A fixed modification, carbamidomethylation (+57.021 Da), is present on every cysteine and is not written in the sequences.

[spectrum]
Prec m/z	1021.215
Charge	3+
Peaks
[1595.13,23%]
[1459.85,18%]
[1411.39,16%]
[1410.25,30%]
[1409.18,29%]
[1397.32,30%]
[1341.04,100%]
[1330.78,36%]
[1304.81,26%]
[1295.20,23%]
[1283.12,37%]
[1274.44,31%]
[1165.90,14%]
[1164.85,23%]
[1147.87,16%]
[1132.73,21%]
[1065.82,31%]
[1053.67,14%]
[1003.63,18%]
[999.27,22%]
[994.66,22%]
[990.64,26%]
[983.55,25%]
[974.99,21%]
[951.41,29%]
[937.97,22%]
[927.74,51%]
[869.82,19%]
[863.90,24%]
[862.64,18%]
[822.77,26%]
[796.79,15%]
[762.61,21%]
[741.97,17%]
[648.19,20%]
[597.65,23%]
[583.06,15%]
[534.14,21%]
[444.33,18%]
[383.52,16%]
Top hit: (+26.02)-DKLDGNELDLSLSDLNEVPVKELAALPK
ID confidence: 0.30
Could also be: none of these (0.70)
Labelled peaks: 583.06 y11 2+, 762.61 b14-H2O 2+, 999.27 b18 2+, 1065.82 y10, 1132.73 y21 2+, 1164.85 y11, 1165.90 y11 13C, 1283.12 y24 2+

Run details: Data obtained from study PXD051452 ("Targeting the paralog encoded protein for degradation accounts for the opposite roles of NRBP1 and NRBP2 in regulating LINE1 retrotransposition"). Sample species: Homo sapiens. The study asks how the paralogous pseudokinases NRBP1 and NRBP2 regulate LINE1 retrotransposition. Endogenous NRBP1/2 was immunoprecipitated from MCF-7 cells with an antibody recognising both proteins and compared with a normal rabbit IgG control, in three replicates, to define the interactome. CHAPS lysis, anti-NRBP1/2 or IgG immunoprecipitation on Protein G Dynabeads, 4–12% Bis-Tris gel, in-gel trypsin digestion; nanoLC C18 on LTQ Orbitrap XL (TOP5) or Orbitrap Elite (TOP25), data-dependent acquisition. Conditions of this sample: strain: MCF-7; material: cells; extract: immunoprecipitate, in-gel trypsin digest. The peptides result from digestion with trypsin. MS2 resolution: low (0.5 m/z tolerance).